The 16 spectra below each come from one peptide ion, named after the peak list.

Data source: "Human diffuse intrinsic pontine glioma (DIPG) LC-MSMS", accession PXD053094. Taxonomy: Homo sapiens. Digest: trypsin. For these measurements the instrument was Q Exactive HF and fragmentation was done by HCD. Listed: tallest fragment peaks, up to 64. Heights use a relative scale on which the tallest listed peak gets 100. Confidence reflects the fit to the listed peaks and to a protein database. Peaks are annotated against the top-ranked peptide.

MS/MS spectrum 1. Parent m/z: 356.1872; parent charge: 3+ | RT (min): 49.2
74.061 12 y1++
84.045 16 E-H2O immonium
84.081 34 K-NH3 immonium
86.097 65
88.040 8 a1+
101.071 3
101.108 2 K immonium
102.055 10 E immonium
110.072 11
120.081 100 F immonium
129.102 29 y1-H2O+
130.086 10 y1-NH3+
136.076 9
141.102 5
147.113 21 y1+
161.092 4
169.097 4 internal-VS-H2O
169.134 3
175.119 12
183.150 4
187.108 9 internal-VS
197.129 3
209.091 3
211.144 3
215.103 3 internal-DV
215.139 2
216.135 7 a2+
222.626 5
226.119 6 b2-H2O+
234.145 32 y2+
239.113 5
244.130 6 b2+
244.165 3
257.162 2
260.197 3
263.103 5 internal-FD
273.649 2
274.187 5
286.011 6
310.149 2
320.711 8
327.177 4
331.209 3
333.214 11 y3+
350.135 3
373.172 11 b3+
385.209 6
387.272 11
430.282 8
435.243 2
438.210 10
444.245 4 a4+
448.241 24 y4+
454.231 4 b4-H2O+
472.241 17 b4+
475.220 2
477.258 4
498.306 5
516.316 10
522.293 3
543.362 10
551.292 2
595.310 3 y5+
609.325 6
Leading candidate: DKEVFDVSK
Estimated confidence: confident, 99%
Formula: C47H75N11O17 | Protein match: Probable ATP-dependent RNA helicase DDX10 (DDX10, Q13206)

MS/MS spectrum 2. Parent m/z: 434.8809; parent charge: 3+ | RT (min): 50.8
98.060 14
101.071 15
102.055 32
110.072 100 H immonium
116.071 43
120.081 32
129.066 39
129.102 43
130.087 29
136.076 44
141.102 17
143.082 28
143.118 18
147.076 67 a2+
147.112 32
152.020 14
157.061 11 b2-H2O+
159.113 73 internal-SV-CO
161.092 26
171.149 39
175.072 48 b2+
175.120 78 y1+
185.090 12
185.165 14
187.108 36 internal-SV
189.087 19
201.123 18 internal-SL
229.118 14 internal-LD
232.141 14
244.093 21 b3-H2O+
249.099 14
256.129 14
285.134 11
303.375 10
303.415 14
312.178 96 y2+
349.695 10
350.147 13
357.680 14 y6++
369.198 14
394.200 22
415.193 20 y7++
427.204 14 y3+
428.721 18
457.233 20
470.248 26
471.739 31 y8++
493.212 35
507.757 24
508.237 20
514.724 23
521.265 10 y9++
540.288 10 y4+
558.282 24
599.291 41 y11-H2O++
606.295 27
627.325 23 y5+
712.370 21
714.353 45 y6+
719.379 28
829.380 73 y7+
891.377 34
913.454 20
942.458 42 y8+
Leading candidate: SSSVLDSSLDHR
Estimated confidence: confident, 99%
Formula: C52H87N17O22 | Protein match: Cilia- and flagella-associated protein 97 (CFAP97, Q9P2B7)

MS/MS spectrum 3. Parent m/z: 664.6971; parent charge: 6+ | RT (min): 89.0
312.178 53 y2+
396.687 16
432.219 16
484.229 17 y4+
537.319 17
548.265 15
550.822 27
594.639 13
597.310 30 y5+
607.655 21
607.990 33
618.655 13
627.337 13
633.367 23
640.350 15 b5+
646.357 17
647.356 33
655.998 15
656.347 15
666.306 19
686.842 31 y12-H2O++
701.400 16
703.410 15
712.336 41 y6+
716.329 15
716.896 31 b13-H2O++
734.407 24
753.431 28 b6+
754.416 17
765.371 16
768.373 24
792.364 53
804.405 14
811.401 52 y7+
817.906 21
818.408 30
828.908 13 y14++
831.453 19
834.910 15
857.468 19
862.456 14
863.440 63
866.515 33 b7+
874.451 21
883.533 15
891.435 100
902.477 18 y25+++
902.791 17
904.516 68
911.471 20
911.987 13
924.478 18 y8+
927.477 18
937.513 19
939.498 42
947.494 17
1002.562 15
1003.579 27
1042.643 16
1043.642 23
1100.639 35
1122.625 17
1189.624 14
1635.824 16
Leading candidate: IKDWPILVEAIDGRPIASGPVVHETHDLIVDLGDHR
Estimated confidence: probable, 90%
Formula: C179H284N50O53 | Protein match: Retrotransposon-derived protein PEG10 (PEG10, Q86TG7)

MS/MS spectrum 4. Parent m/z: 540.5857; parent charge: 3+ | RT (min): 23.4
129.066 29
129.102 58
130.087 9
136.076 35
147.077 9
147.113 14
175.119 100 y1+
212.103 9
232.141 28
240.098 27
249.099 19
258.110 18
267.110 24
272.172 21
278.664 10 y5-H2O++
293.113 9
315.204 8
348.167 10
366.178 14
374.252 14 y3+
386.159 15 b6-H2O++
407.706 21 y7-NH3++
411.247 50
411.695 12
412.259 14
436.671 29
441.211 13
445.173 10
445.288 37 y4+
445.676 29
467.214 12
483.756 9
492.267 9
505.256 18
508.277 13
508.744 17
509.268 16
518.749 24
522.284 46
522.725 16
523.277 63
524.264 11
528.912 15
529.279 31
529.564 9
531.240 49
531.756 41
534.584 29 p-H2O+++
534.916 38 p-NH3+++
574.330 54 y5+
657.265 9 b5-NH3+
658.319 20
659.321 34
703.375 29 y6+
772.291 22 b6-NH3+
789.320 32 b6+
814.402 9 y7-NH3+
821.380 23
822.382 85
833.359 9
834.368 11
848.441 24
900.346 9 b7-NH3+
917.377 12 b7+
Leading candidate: QMREEDQEEAAKR
Estimated confidence: confident, 99%
Formula: C63H106N22O26S | Protein match: Ribosome biogenesis regulatory protein homolog (RRS1, Q15050)

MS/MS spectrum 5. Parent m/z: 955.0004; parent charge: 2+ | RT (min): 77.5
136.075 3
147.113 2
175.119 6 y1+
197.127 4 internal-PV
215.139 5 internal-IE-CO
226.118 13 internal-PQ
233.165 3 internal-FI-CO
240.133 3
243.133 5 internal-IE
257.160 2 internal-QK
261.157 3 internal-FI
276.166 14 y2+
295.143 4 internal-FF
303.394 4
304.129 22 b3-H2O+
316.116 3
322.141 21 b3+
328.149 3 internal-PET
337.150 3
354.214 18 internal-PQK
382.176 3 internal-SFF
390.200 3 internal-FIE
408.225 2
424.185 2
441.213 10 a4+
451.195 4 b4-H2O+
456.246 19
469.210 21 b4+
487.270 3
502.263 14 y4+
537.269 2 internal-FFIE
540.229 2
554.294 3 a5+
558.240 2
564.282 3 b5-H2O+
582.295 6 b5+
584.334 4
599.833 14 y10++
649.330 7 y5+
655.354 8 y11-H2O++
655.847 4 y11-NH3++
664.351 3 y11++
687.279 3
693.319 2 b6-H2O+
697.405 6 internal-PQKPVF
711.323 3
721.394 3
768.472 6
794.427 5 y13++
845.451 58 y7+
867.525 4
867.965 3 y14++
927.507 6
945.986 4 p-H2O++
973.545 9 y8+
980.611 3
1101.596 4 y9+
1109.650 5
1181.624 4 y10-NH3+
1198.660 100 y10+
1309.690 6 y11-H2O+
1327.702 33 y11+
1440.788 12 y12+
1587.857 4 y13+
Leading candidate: SSFFIEPQKPVFPETR
Estimated confidence: confident, 99%
Formula: C90H133N21O25 | Protein match: Chromosome alignment-maintaining phosphoprotein 1 (CHAMP1, Q96JM3)

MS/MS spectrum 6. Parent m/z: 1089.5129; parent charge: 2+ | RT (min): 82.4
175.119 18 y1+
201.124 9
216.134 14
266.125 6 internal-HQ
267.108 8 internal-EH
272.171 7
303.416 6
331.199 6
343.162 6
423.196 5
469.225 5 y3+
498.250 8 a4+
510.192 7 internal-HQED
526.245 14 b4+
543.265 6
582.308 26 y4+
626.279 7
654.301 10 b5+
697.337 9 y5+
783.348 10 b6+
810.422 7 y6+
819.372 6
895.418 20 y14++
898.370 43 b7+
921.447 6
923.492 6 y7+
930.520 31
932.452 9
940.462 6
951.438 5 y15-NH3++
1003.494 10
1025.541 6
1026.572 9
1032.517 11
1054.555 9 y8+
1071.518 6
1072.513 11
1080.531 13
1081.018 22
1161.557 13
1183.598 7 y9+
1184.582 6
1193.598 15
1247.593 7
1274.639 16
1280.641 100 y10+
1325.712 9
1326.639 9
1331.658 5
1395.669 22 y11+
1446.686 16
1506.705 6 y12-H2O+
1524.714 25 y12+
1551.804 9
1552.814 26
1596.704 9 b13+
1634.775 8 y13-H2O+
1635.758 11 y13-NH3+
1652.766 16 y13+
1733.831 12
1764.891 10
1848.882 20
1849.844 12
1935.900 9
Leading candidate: MKEHQEDPEMLIDLMYR
Estimated confidence: confident, 99%
Formula: C93H148N24O30S3

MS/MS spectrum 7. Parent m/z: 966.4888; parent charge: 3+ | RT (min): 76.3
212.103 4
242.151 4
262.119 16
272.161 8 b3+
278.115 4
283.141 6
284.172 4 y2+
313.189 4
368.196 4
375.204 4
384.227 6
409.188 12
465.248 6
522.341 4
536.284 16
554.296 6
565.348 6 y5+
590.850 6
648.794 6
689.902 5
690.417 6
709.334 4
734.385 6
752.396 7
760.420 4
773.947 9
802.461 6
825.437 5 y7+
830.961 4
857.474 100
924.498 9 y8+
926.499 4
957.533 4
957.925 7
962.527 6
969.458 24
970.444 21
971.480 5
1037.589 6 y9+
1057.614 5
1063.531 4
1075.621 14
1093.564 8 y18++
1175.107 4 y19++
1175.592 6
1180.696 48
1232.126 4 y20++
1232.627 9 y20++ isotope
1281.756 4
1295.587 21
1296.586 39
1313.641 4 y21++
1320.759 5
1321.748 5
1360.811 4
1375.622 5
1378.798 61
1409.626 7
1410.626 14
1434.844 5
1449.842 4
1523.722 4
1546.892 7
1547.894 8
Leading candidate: TGLYNYYDDEKEKLQIVEMPLAHK
Estimated confidence: probable, 90%
Formula: C131H201N31O41S | Protein match: Serpin H1 (SERPINH1, P50454)

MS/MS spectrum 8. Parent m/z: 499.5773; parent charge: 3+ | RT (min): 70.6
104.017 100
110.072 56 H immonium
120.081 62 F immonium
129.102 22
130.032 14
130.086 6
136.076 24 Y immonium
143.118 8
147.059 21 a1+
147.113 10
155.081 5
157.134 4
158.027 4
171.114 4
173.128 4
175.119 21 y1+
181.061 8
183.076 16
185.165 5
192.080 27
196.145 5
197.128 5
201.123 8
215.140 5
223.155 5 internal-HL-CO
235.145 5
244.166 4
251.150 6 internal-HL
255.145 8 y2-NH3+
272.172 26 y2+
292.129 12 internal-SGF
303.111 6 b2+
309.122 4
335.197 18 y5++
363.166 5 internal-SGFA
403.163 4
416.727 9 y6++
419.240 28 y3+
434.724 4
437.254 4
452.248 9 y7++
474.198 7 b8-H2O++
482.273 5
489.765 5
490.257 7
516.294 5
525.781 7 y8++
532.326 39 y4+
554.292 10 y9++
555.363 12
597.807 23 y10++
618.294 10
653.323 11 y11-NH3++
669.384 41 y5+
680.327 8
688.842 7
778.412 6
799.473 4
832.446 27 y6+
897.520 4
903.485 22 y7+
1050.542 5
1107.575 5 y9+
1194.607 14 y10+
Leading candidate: C[+71.0371]QSGFAYHLFPR
Estimated confidence: confident, 99%
Formula: C69H97N19O17S | Protein match: ATP-dependent RNA helicase DHX30 (DHX30, Q7L2E3)

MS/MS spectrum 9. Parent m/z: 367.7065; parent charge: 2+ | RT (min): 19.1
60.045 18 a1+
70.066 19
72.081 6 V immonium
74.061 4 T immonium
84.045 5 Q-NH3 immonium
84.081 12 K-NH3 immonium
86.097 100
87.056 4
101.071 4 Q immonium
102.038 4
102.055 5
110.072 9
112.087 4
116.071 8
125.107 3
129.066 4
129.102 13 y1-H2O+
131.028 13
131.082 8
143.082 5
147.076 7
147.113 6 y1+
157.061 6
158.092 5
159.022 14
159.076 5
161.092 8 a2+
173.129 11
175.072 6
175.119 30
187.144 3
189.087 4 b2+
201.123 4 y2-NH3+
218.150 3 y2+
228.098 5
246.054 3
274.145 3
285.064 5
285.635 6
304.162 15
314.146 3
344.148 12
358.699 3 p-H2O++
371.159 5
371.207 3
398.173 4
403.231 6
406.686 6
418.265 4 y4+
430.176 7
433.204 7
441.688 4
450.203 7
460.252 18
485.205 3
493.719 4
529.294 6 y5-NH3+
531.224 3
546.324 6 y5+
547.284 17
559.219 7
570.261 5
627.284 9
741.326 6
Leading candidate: STQTVAK
Estimated confidence: probable, 85%
Other possibilities: another sequence or form (unlikely, 15%)
Formula: C30H55N9O12 | Protein match: Microtubule-associated protein 4 (MAP4, P27816)

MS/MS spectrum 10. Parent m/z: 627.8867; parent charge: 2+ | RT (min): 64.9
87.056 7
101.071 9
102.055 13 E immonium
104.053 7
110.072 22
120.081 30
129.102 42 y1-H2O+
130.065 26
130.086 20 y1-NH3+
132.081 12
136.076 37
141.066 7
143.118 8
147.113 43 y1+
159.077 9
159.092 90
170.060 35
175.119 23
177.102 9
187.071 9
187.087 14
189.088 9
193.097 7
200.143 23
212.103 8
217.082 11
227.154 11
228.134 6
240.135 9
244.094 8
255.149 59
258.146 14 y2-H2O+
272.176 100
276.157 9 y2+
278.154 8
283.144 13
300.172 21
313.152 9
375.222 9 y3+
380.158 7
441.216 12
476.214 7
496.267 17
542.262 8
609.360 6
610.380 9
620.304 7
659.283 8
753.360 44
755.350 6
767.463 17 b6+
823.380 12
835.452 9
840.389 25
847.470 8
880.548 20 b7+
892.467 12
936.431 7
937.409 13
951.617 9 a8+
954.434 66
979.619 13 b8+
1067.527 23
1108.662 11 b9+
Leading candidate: IC[+71.0371]RPLLIVEK
Estimated confidence: probable, 90%
Formula: C57H103N15O14S | Protein match: DNA-directed RNA polymerase II subunit RPB2 (POLR2B, P30876)

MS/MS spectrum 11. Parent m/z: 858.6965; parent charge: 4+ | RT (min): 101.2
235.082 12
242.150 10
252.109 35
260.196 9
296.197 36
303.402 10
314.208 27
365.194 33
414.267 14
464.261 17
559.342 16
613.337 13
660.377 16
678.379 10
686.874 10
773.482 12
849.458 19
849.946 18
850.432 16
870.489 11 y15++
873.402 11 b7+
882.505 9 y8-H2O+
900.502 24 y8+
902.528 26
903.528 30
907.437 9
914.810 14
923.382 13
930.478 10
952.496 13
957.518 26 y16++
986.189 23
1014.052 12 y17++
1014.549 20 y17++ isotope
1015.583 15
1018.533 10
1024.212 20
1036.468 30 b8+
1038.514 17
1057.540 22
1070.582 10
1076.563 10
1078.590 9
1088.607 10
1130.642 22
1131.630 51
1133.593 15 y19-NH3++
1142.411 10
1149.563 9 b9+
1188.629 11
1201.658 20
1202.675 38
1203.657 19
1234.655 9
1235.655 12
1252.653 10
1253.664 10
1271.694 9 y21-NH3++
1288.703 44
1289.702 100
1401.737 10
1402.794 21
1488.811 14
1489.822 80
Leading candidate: ILQMEEEYIQQLC[+71.0371]EDIIQLKPDVVITEK
Estimated confidence: probable, 90%
Formula: C152H251N35O50S2 | Protein match: T-complex protein 1 subunit gamma (CCT3, P49368)

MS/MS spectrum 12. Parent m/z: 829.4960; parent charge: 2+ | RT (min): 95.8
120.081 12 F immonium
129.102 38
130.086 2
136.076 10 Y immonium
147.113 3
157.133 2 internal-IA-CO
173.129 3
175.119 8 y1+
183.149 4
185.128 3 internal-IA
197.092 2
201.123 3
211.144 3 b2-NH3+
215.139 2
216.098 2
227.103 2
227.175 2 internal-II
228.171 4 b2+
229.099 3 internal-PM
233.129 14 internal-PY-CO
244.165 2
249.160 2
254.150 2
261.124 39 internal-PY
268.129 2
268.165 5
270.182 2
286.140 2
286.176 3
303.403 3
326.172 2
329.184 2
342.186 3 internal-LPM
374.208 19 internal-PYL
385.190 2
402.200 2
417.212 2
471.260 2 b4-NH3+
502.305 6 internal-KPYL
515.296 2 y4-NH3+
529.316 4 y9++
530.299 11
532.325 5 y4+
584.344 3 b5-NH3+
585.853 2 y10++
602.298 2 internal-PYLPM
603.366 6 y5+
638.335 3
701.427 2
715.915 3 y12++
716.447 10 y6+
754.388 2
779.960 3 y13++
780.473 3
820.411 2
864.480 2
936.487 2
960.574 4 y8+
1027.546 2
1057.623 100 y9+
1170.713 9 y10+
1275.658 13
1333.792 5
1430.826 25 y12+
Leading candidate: VKPYLPMIIAPLFR
Estimated confidence: confident, 99%
Formula: C82H132N18O16S | Protein match: Small subunit processome component 20 homolog (UTP20, O75691)

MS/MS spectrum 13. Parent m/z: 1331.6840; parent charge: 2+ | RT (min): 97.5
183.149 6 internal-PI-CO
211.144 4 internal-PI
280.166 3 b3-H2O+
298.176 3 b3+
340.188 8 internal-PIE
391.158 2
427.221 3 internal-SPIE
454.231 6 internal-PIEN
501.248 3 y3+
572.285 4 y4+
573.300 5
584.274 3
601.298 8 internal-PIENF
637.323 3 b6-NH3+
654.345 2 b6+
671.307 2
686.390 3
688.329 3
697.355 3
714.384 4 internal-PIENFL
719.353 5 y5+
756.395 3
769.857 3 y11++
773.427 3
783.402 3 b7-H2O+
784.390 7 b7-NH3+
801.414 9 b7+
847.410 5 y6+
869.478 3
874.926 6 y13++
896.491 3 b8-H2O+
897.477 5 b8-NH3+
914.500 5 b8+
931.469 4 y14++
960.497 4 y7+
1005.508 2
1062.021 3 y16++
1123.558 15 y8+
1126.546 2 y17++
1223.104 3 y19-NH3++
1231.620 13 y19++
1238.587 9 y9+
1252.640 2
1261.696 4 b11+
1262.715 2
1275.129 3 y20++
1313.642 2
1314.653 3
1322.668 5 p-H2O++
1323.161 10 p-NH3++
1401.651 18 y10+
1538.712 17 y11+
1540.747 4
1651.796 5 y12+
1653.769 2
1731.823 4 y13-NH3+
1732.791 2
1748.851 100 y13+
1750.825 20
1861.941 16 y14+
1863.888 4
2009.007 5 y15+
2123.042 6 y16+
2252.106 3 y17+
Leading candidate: LSPIENFLPLHYDYLQFAYYR
Estimated confidence: probable, 90%
Formula: C130H180N28O33 | Protein match: Prolyl 3-hydroxylase 2 (P3H2, Q8IVL5)

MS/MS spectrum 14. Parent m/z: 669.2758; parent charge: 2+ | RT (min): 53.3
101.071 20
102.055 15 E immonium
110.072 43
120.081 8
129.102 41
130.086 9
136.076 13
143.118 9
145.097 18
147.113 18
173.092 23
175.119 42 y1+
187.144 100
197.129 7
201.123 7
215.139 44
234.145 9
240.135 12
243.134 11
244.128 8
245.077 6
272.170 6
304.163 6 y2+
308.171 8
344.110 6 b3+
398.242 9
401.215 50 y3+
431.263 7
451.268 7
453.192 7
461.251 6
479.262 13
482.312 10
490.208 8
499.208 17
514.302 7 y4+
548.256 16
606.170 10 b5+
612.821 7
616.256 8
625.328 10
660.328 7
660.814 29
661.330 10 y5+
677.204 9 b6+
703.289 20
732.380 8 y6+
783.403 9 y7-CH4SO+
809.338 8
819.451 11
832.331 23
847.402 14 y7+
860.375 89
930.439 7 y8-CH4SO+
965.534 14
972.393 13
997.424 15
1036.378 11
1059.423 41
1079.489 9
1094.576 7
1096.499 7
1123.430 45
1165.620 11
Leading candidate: [+42.0106]-GDEM[+15.9949]DAM[+15.9949]IPER
Estimated confidence: probable, 90%
Formula: C52H84N14O23S2 | Protein match: Nuclear pore complex protein Nup214 (NUP214, P35658)

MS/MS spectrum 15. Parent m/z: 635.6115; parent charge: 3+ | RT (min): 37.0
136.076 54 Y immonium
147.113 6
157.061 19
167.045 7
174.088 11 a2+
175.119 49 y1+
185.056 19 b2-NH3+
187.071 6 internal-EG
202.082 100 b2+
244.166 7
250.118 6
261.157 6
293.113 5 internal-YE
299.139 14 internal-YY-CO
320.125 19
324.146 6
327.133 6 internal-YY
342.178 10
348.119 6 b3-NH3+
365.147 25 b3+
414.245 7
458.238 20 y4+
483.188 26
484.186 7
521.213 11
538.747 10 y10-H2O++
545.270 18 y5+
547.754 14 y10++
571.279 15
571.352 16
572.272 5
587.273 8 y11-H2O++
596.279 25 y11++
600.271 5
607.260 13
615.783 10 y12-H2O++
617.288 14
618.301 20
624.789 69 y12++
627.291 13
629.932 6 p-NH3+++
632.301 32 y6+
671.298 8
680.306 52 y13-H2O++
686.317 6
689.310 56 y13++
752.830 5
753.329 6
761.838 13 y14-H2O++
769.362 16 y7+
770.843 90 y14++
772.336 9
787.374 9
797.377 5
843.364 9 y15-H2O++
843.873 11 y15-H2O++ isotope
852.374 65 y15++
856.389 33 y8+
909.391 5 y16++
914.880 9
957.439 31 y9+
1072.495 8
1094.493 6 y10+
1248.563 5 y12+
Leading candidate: SNYYEGPHTSHSSPADR
Estimated confidence: confident, 99%
Formula: C80H113N25O30 | Protein match: Isoform 3 of NTF2-related export protein 2 (NXT2, Q9NPJ8-3)

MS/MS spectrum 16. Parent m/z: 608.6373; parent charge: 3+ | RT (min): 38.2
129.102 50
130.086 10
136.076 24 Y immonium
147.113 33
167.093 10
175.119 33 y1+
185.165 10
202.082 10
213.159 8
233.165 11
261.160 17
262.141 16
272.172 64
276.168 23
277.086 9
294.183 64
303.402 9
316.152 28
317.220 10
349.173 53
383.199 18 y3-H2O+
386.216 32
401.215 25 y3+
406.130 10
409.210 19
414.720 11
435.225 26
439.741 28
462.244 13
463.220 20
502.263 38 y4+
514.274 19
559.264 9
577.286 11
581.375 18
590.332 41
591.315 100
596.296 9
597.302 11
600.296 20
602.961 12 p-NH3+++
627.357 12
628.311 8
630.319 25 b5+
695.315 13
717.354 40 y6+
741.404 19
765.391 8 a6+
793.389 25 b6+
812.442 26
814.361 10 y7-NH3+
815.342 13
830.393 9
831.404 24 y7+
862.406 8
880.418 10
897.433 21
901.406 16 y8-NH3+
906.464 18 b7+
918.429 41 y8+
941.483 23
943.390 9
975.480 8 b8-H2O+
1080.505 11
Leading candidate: KREESYLSNSQTPER
Estimated confidence: confident, 98%
Formula: C75H122N24O29 | Protein match: HAUS augmin-like complex subunit 6 (HAUS6, Q7Z4H7)